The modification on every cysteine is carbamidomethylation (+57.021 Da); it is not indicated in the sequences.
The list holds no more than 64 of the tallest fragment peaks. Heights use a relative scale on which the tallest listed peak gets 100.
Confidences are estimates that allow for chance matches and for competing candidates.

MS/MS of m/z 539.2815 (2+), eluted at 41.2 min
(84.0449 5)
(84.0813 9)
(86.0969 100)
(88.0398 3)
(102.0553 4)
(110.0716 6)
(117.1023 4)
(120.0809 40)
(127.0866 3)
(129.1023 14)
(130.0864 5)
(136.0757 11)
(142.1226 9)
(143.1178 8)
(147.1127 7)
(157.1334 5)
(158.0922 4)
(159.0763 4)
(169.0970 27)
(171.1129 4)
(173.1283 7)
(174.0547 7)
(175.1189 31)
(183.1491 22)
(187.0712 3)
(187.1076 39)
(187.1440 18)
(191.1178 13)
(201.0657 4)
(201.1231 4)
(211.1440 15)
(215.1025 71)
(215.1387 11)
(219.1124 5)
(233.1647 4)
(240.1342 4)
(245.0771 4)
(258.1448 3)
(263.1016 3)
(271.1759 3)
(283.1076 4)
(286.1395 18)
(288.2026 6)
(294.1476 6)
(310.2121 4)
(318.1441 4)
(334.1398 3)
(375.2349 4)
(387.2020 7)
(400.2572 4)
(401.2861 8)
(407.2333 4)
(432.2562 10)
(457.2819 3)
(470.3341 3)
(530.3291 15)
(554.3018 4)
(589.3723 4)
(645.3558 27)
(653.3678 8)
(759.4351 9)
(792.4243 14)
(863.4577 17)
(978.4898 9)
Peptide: VDAFDELIR
P(correct): 99%
Chemical formula: C48H76N12O16 | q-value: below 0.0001 | Species: Aliivibrio salmonicida | Observed mass: 1076.548 Da | Residues whose order the peaks leave open: none
Fragment assignments:
84.0449	Imm-E-H2O
86.0969	Imm-L/I
88.0398	Imm-D
102.0553	Imm-E
120.0809	Imm-F
158.0922	y1-NH3
159.0763	internal DA-CO
175.1189	y1
187.0712	internal DA
187.1076	a2
191.1178	internal AF-CO
215.1025	b2
219.1124	internal AF
245.0771	internal DE
258.1448	a3
263.1016	internal FD
271.1759	y2-NH3
286.1395	b3
288.2026	y2
334.1398	internal DAF
401.2861	y3
530.3291	y4
645.3558	y5
792.4243	y6
863.4577	y7
978.4898	y8

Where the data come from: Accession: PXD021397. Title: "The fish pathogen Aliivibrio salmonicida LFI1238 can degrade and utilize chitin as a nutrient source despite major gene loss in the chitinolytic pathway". The sample under study is from Aliivibrio salmonicida LFI1238. Recorded for this sample: strain: LFI1238; medium: minimal medium with 1% beta-chitin as sole carbon source; time: mid-exponential phase. Proteins were subjected to digestion with trypsin. Run on Q Exactive, fragmented with HCD.